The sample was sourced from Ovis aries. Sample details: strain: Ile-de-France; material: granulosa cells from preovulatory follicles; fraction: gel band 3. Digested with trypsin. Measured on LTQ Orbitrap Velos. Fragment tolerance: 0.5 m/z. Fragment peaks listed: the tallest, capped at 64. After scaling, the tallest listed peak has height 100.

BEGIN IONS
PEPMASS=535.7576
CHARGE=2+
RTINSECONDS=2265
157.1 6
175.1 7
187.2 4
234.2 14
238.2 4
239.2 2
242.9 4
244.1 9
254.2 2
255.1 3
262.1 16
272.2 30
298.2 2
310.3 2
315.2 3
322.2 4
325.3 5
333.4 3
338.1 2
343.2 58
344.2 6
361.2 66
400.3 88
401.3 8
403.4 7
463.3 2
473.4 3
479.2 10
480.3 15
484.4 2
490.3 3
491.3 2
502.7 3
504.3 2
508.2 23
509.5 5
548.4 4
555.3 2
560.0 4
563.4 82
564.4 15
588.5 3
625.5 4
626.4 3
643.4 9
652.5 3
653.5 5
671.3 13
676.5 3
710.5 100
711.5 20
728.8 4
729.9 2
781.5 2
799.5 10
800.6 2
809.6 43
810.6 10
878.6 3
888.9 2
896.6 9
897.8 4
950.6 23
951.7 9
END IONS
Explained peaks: 175.1: y1 +R; 272.2: y2 +P; 343.2: y3 +A; 400.3: y4 +G; 563.4: y5 +Y; 710.5: y6 +F; 809.6: y7 +V; 262.1: b2 +C[+71.0371]S; 361.2: b3 +V; 508.2: b4 +F; 671.3: b5 +Y; 799.5: b7 +GA; 157.1: y1-H2O; 254.2: y2-H2O; 255.1: y2-NH3; 325.3: y3-H2O; 244.1: b2-H2O; 490.3: b4-H2O; 781.5: b7-H2O; 234.2: a2; 480.3: a4; 643.4: a5; 896.6: y8 or b8; 401.3: y4 M+1; 564.4: y5 M+1; 711.5: y6 M+1; 800.6: b7 M+1; 810.6: y7 M+1
Peptide: C[+71.0371]SVFYGAPR [favoured, 75%] or other [outside chance, 25%]
Measured neutral mass: 1069.501 Da